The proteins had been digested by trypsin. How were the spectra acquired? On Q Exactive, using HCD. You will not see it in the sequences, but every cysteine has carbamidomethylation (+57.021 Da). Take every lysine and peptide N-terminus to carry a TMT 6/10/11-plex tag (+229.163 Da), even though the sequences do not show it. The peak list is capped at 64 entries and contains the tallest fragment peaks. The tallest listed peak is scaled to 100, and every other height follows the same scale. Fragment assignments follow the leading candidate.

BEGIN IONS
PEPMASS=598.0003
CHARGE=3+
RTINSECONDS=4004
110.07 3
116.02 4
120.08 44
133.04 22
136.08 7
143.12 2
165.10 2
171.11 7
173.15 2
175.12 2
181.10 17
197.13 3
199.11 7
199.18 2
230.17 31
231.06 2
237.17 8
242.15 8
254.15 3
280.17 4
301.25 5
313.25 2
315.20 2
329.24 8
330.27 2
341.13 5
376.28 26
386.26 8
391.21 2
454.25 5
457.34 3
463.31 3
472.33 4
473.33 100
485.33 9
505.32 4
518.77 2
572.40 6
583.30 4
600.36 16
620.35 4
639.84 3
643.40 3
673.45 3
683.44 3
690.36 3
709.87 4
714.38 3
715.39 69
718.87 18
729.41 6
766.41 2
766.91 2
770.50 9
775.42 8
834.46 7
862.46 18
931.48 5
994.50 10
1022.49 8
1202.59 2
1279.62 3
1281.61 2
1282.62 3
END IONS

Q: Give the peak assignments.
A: {"376.28": "y1 +K", "473.33": "y2 +P", "237.17": "y2^2", "572.40": "y3 +V", "673.45": "y4 +T", "770.50": "y5 +P", "329.24": "b1 +V", "386.26": "b2 +G", "485.33": "b3 +V", "600.36": "b4 +N(+0.98)", "715.39": "b5 +D", "862.46": "b6 +F", "1022.49": "b7 +C", "1202.59": "b9-H2O", "301.25": "a1", "457.34": "a3", "834.46": "a6", "994.50": "a7", "171.11": "int. PT-CO", "181.10": "int. PT-H2O", "197.13": "int. VP", "199.11": "int. PT", "231.06": "int. N(+0.98)D", "120.08": "imm. F", "133.04": "imm. C(cam)", "230.17": "whole tag"}

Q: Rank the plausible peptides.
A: VGVN(+0.98)DFCPTVPK
Conf.: 0.99

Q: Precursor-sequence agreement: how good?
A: The calculated m/z equals 597.9954; accordingly, the error equals +8.3 ppm.

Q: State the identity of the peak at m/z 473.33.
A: The peak at m/z 473.33 is assigned to y2, which represents the last 2 residues (PK), charge 1+.

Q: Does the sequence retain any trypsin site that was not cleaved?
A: It has none.

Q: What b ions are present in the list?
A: b1, b2, b3, b4, b5, b6 and b7.